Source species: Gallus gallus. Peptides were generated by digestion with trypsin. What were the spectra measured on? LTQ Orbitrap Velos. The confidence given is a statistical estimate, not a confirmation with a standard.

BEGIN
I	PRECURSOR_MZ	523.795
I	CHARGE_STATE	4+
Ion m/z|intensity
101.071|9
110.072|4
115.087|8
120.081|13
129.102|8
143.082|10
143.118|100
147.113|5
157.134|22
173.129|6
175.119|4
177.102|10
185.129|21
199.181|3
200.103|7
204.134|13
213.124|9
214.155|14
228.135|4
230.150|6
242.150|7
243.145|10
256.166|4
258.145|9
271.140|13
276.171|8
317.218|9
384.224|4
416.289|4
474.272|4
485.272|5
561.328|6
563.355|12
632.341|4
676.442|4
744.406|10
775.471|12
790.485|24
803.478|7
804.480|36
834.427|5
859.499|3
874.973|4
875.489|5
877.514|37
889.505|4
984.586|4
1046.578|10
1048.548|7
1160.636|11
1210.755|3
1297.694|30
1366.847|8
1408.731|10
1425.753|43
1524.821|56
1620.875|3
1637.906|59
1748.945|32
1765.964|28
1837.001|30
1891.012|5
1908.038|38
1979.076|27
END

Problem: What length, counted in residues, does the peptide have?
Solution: 19 residues long.

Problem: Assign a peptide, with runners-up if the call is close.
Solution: {"IAAAQLVQHIGRPVC[Carbamidomethyl]FVGR": "99%"}

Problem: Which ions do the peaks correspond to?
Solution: y1 (175.119) | y7 (834.427) | y10 (1160.636) | y11 (1297.694) | y12 (1425.753) | y13 (1524.821) | y14 (1637.906) | y15 (1765.964) | y16 (1837.001) | y17 (1908.038) | y18 (1979.076) | b2 (185.129) | b3 (256.166) | y12-NH3 (1408.731) | y14-NH3 (1620.875) | y15-NH3 (1748.945) | y15-NH3²⁺ (874.973) | y17-NH3 (1891.012) | a2 (157.134) | precursor²⁺ (1046.578) | internal-AA-CO (115.087) | internal-AA (143.082) | internal-AQ (200.103) | internal-QL-CO (214.155) | internal-VQ (228.135) | internal-QL (242.150) | internal-AAQ (271.140) | internal-AAQL (384.224) | imm. Q (101.071) | imm. H (110.072) | imm. F (120.081)

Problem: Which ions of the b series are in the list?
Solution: b2 and b3.

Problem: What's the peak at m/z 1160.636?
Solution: The peak at m/z 1160.636 is y10: the last 10 residues (IGRPVCFVGR), charge 1+.

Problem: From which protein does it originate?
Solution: Replication protein A 14 kDa subunit (RPA3, E1C4C7), residues 12 to 30.